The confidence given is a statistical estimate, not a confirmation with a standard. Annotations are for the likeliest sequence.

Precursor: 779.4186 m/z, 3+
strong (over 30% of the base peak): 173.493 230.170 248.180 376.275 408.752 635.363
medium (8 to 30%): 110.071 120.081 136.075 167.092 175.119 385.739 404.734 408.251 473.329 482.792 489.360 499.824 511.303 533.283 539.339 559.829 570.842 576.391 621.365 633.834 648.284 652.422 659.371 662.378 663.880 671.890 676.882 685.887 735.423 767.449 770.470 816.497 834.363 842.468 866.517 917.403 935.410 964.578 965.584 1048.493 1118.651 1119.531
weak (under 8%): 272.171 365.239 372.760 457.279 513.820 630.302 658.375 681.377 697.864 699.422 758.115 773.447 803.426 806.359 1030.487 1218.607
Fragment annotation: imm. H = 110.071 | cleaved tag = 230.170 | y1 = 376.275 | y4^2+ = 385.739 | y6^2+ = 482.792 | y2 = 489.360 | y7^2+ = 511.303 | y8^2+ = 559.829 | y3 = 576.391 | internal PGPPH(cam)S = 630.302 | b3 = 648.284 | y4 = 770.470 | b4 = 834.363 | b5-18 = 917.403 | b5 = 935.410 | y6 = 964.578 | b6-18 = 1030.487 | b6 = 1048.493 | y8 = 1118.651 | b7 = 1119.531 | b8 = 1218.607
Rank 1: (tmt)-C(cam)EEWTIAVPGPPH(cam)SLK(tmt), high, 90%
Elemental formula: C100[13C]8H168N24[15N]2O29S
Calculated monoisotopic mass: 2335.2400 Da
Mass error: -2.6 ppm
Bonds covered: 12 of 15
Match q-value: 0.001
Measured neutral mass: 2335.234 Da
Stretches of unproven order: C1-E3

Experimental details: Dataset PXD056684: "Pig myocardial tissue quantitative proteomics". The specimen is from Sus scrofa domesticus. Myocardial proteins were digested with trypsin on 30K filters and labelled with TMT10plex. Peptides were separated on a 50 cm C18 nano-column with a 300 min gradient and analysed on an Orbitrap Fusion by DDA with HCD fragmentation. Experimental condition: strain: Large White; material: myocardial tissue. Digestion: trypsin. Spectra were recorded on Orbitrap Fusion using HCD fragmentation.